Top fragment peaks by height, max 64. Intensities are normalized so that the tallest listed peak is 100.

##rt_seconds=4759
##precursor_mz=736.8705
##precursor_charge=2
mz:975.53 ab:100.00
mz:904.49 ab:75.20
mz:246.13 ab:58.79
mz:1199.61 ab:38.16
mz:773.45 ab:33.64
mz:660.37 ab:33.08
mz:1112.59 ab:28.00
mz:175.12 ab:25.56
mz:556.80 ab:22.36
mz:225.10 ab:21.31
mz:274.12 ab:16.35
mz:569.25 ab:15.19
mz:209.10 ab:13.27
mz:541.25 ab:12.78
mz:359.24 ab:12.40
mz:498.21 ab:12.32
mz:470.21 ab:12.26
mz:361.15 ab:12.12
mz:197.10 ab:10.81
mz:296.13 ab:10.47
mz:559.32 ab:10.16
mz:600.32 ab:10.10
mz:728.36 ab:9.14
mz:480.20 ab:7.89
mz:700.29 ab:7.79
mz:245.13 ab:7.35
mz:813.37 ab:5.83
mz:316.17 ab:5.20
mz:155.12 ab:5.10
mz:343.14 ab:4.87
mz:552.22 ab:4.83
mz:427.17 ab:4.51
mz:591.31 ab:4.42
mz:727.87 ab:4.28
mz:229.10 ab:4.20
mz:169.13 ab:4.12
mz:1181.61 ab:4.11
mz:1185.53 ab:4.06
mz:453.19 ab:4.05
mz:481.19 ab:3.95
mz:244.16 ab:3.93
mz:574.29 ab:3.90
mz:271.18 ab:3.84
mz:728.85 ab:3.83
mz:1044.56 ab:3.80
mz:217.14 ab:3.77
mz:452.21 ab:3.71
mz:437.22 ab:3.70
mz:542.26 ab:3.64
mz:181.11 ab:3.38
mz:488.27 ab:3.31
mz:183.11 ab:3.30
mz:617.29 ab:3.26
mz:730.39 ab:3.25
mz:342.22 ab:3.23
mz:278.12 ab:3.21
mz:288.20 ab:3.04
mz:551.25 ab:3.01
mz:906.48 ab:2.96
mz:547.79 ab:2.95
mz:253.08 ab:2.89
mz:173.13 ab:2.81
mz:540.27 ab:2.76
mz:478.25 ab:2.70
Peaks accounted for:
y(1) +R: 175.12
y(2) +I: 288.20
y(3) +A: 359.24
y(5) +AE: 559.32
y(6) +T: 660.37
y(7) +L: 773.45
y(8) +M: 904.49
y(9) +A: 975.53
y(10) +H: 1112.59
y(10)++: 556.80
y(11) +S: 1199.61
y(11)++: 600.32
b(2) +C[+57.0215]L: 274.12
b(3) +S: 361.15
b(4) +H: 498.21
b(5) +A: 569.25
b(6) +M: 700.29
b(7) +L: 813.37
b(11): 1185.53
y(2)-NH3: 271.18
y(3)-NH3: 342.22
y(10)-H2O++: 547.79
y(11)-H2O: 1181.61
y(11)-H2O++: 591.31
b(3)-H2O: 343.14
b(4)-H2O: 480.20
b(5)-H2O: 551.25
a(2): 246.13
a(4): 470.21
a(5): 541.25
precursor-H2O++: 727.87
precursor-NH3++: 728.36
internal HA-CO: 181.11
internal SH-CO: 197.10
internal HA: 209.10
internal ML-CO: 217.14
internal SH: 225.10
internal ML: 245.13
internal SHA-H2O: 278.12
internal SHA: 296.13
internal AML: 316.17
internal SHAM: 427.17
Potential peptides:
1. C[+57.0215]LSHAMLTAEAIR, firm
Modifications: carbamidomethylation on C1
Precursor mass error: -0.8 ppm
Explained intensity: 89%
Backbone bonds with an ion: 10 of 12
Protein match: ATP-dependent dethiobiotin synthetase BioD (bioD, Q1LS74)

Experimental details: Source species: Cupriavidus metallidurans CH34. Sample conditions: medium: Tris-buffered mineral salt medium with sodium gluconate. The proteins had been digested by trypsin. Mass spectrometer Orbitrap Exploris 480, fragmentation HCD.